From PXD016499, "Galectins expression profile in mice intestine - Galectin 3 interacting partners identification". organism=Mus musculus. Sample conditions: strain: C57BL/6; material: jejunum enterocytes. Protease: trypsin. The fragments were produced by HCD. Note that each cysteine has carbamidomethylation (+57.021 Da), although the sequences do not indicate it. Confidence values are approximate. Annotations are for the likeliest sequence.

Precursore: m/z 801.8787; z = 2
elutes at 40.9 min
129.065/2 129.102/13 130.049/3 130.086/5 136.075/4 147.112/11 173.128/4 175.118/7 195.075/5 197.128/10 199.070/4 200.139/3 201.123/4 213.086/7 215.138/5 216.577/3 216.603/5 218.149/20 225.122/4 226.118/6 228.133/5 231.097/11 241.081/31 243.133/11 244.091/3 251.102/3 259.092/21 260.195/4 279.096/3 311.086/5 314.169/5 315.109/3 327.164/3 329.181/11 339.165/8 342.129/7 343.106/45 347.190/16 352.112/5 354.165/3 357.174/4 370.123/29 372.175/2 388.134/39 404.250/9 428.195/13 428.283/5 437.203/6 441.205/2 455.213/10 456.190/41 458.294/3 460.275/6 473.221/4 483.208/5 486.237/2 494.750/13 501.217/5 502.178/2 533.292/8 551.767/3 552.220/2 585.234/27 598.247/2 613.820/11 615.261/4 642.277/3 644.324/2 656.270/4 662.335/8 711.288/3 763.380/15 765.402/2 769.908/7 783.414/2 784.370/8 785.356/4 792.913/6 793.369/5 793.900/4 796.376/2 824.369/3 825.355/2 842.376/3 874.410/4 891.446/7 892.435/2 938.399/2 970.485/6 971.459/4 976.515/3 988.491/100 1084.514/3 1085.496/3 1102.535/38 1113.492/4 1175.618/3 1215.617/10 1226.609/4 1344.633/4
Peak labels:
  988.491 y9
  388.134 b3
  1102.535 y10
  241.081 b2-H2O
  370.123 b3-H2O
  259.092 b2
  763.380 y7
  494.750 y9²⁺
  129.102 y1-H2O
  147.112 y1
  243.133 int(EI)
  231.097 a2
  1215.617 y11
  404.250 y4
  339.165 int(EIN-H2O)
  533.292 y5
  662.335 y6
  891.446 y8
  970.485 y9-H2O
  226.118 int(PQ)
  215.138 int(EI-CO)
  130.086 y1-NH3
  483.208 b4-H2O
  228.133 int(IN)
  501.217 b4
  793.369 parent-NH3²⁺
  173.128 int(SI-CO)
  971.459 y9-NH3
  874.410 y8-NH3
  260.195 y2
  225.122 int(EI-H2O)
  473.221 a4
  201.123 int(SI)
  615.261 b5
  357.174 int(EIN)
  354.165 int(EEI-H2O)
  1084.514 y10-H2O
  327.164 int(PQT)
  551.767 y10²⁺
  200.139 int(IN-CO)
  486.237 y9-NH3²⁺
  441.205 int(NPQT)
  644.324 y6-H2O
  372.175 int(EEI)
ID: EEEINPQTEEGSIK (confidence 99%)
Elemental formula: C66H107N17O29
Monoisotopic mass: 1601.7421 Da
Error: +0.5 ppm
Backbone bonds with an ion: 11 of 13
Species: Mus musculus
Cleavage: one end was not made by the enzyme
Residues whose order the peaks leave open: G11-S12